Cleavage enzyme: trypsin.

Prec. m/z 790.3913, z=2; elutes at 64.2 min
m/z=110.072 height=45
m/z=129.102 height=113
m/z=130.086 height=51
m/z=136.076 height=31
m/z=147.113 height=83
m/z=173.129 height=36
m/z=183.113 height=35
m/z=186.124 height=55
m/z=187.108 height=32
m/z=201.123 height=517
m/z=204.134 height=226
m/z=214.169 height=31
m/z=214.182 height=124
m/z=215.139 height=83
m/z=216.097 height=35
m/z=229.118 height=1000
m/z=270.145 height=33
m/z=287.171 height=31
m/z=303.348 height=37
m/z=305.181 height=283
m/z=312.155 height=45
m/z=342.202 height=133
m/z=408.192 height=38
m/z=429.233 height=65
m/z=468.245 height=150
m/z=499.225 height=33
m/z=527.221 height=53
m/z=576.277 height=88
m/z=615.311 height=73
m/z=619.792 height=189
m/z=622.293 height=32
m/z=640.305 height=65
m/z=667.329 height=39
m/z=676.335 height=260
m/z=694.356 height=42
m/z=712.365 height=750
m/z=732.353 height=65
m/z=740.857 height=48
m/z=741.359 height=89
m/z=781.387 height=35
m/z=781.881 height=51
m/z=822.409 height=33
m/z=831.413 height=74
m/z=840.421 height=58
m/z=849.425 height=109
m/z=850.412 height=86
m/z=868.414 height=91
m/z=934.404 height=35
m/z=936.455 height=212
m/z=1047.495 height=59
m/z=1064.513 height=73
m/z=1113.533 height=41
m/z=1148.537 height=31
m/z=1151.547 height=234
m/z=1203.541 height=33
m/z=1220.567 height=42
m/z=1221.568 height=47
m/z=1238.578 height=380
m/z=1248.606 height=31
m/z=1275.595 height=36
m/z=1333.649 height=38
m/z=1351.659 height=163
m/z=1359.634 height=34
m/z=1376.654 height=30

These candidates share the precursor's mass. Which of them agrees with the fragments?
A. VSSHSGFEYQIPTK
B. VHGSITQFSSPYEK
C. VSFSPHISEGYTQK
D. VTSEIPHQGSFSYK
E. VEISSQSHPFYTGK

E.

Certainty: 99%
Assignments: 110.072 = immonium H, 129.102 = y1-H2O, 130.086 = y1-NH3, 136.076 = immonium Y, 147.113 = y1, 186.124 = y2-H2O, 187.108 = y2-NH3, 201.123 = a2, 204.134 = y2, 216.097 = internal SQ, 229.118 = b2, 287.171 = y3-H2O, 305.181 = y3, 342.202 = b3, 408.192 = internal PFY, 429.233 = b4, 468.245 = y4, 576.277 = y10(2+), 615.311 = y5, 619.792 = y11(2+), 667.329 = y12-H2O(2+), 676.335 = y12(2+), 694.356 = y6-H2O, 712.365 = y6, 740.857 = y13(2+), 781.387 = precursor-H2O(2+), 781.881 = precursor-NH3(2+), 831.413 = y7-H2O, 840.421 = a8, 849.425 = y7, 868.414 = b8, 936.455 = y8, 1047.495 = y9-NH3, 1064.513 = y9, 1151.547 = y10, 1220.567 = y11-H2O, 1221.568 = y11-H2O isotope, 1238.578 = y11, 1275.595 = b11, 1333.649 = y12-H2O, 1351.659 = y12, 1376.654 = b12